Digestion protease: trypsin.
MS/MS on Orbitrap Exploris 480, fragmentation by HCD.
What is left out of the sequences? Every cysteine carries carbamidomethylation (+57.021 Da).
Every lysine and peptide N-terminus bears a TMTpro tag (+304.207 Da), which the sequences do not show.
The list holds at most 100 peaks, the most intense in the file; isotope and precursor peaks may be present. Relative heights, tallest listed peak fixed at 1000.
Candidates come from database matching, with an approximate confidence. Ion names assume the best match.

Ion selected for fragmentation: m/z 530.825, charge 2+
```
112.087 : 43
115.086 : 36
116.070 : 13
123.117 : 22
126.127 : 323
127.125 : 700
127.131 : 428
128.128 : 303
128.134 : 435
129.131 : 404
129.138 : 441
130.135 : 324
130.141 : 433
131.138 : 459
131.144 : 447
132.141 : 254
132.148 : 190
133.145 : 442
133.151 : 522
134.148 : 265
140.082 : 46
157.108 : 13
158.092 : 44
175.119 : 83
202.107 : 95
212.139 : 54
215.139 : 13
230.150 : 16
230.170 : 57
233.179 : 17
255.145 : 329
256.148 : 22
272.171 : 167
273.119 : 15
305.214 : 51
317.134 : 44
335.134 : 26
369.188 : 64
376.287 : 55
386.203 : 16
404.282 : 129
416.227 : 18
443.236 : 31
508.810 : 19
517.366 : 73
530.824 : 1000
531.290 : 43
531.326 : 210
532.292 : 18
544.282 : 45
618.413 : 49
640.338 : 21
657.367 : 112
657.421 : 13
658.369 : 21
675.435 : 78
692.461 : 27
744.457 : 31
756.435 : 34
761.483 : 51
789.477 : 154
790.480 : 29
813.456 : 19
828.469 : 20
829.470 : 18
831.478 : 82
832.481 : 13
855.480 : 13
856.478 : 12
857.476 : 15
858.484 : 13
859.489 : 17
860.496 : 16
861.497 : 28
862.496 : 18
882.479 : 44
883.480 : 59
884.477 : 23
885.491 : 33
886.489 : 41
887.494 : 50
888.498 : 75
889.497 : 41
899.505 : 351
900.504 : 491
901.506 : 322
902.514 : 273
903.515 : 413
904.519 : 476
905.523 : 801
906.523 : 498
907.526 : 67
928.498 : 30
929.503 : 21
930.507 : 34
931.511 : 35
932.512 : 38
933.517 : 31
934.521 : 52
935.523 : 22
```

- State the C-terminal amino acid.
  That is arginine (R).

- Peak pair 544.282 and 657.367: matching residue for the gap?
  The gap is 113.085, which matches leucine or isoleucine (L/I), residue mass 113.084.

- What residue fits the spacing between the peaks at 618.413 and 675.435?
  The separation is 57.022, consistent with glycine (G) at residue mass 57.021.

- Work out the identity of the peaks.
  y1 175.119 | y2 272.171 | y4 443.236 | y5 544.282 | y6 657.367 | b1 404.282 | b2 517.366 | b3 618.413 | b4 675.435 | b5 789.477 | y1-H2O 157.108 | y1-NH3 158.092 | y2-NH3 255.145 | y3-NH3 369.188 | y6-NH3 640.338 | b4-H2O 657.421 | a1 376.287 | a5 761.483 | precursor^2 530.824 | internal-TGN 273.119 | internal-LTGN 386.203 | imm. R-NH3 112.087 | intact tag 305.214 | tag reporter 126.127 | tag reporter 127.125 | tag reporter 127.131 | tag reporter 128.128 | tag reporter 128.134 | tag reporter 129.131 | tag reporter 129.138 | tag reporter 130.135 | tag reporter 130.141 | tag reporter 131.138 | tag reporter 131.144 | tag reporter 132.141 | tag reporter 132.148 | tag reporter 133.145 | tag reporter 133.151 | tag reporter 134.148 | y2-NH3 13C 256.148 | precursor^2 13C 531.326 | y6 13C 658.369 | b5 13C 790.480

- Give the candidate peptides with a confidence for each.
  1. VLTGNPR (prob. 99%)

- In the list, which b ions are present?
  b1, b2, b3, b4 and b5.

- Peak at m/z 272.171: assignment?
  That peak, m/z 272.171, is y2: the last 2 residues (PR), charge 1+.